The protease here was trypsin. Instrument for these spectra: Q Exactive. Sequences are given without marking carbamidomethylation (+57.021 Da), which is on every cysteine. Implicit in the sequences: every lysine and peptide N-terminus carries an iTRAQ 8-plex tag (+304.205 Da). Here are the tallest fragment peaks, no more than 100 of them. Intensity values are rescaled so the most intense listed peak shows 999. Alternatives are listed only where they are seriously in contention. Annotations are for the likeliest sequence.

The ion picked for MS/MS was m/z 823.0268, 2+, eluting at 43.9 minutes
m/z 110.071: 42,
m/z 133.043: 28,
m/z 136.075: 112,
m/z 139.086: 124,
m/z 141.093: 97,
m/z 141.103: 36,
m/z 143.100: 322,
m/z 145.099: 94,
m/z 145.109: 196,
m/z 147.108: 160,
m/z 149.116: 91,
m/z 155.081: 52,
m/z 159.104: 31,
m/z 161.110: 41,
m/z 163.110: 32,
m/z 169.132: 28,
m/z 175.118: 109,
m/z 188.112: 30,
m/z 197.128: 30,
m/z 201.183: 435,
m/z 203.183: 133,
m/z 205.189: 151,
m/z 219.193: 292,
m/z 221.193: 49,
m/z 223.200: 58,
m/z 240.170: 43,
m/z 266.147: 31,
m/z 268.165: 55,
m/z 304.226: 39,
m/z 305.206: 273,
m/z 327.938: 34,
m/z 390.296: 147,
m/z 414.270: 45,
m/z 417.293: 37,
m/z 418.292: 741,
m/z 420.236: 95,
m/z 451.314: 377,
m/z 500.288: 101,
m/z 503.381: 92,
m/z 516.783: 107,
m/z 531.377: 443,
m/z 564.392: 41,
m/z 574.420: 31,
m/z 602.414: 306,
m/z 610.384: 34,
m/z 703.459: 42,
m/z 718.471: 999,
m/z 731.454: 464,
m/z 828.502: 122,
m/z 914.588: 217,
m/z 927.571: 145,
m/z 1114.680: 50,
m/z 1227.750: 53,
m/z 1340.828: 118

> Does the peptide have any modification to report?
None to report.

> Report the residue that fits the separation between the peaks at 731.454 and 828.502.
The two peaks differ by 97.048; this matches proline (P), residue mass 97.053.

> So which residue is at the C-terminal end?
K (lysine).

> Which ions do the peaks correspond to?
y1: 451.314
y2: 564.392
y4: 718.471
y6: 914.588
y8: 1114.680
y9: 1227.750
b1: 418.292
b2: 531.377
b3: 602.414
b4: 731.454
b5: 828.502
b6: 927.571
a1: 390.296
a2: 503.381
a3: 574.420
a4: 703.459
internal PG: 155.081
internal PV-CO: 169.132
internal PV: 197.128
internal PGI: 268.165

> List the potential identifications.
LLAEPVPGIK
Confidence in the match: confident

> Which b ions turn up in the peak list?
b1, b2, b3, b4, b5 and b6.

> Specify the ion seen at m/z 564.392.
m/z 564.392 corresponds to y2, i.e. the last 2 residues (IK), charge 1+.

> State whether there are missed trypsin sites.
No missed sites.

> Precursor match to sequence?
The error is -2.7 ppm, given a calculated m/z of 823.0291.